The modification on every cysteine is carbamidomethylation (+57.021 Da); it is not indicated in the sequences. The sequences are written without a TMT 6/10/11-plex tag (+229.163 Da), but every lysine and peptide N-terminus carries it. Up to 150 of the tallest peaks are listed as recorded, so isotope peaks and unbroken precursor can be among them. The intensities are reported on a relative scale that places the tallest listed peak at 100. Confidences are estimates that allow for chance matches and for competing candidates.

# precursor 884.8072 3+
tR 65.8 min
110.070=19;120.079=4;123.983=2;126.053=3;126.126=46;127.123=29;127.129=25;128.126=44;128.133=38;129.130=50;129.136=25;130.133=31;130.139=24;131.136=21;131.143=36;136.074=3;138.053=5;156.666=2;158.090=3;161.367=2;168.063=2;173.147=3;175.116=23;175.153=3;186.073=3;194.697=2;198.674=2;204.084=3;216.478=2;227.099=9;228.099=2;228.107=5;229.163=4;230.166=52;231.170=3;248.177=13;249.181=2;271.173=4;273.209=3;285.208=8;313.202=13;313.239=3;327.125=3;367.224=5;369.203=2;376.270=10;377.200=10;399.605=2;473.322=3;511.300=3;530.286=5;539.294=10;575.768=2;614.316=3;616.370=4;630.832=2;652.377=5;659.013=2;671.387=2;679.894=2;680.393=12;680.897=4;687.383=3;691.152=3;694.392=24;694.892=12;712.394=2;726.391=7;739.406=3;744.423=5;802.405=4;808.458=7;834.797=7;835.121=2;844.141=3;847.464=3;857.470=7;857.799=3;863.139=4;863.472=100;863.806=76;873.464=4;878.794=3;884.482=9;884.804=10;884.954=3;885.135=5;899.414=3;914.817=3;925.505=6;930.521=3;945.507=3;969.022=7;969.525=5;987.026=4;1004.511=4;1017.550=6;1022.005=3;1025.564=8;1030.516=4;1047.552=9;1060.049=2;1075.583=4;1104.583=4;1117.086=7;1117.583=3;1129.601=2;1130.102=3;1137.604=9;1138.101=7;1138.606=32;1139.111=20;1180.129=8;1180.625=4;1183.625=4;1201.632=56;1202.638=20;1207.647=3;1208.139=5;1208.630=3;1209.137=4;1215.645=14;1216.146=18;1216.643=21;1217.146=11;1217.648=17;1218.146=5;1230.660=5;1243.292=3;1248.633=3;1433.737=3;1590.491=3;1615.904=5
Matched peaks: 863.472 [p-CH4SO^3+]; 863.806 [p-CH4SO^3+ M+1]; 1201.632 [y12]; 230.166 [whole tag]; 129.130 [reporter]; 126.126 [reporter]; 128.126 [reporter]; 128.133 [reporter]; 131.143 [reporter]; 1138.606 [y20^2+]; 130.133 [reporter]; 127.123 [reporter]; 129.136 [reporter]; 127.129 [reporter]; 130.139 [reporter]; 175.116 [y1]; 131.136 [reporter]; 1139.111 [y20^2+ M+1]; 1202.638 [y12 M+1]; 377.200 [b1]; 539.294 [b3-CH4SO]; 884.804 [p^3+]; 1025.564 [y18^2+]; 969.022 [y17^2+]; 726.391 [b9^2+]; 808.458 [y14^2+]; 925.505 [y16^2+]; 1017.550 [y10]; 744.423 [y7]; 1615.904 [y14]; 885.135 [p^3+ M+1]; 652.377 [b4-CH4SO]; 969.525 [y17^2+ M+1]; 1104.583 [y11]; 616.370 [y6]; 120.079 [Imm-F]; 1183.625 [y12-H2O]; 271.173 [y2-NH3]; 158.090 [y1-NH3]; 739.406 [b5-CH4SO]; 930.521 [y9]; 878.794 [p-H2O^3+]; 1130.102 [y20-H2O^2+ M+1]; 231.170 [whole tag M+1]; 1129.601 [y20-H2O^2+]
ID: M[Oxidation]PELSSFGKPSSSVQGTGLIR
Estimated probability: 0.99
Competing matches: -
Share of listed intensity explained: 65% | Protein: Rho GTPase-activating protein 12 (Arhgap12, Q8C0D4) | Residues: 108-128 | Measured neutral mass: 2651.400 Da | Order not shown by the fragments: P2-E3, S6-F7, G8-K9, S13-V14, G16-I20

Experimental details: Sample species: Mus musculus. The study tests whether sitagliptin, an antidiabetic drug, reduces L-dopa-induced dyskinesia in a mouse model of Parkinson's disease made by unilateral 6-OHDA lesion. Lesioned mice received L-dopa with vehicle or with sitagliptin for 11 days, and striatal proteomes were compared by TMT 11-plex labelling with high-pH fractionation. Sample conditions: run type: fraction series; material: striatum; mixed conditions: vehicle + L-dopa and sitagliptin + L-dopa; fraction: fraction 01. The peptides result from digestion with trypsin. The mass spectrometer used was Orbitrap Exploris 240, with HCD as the fragmentation method.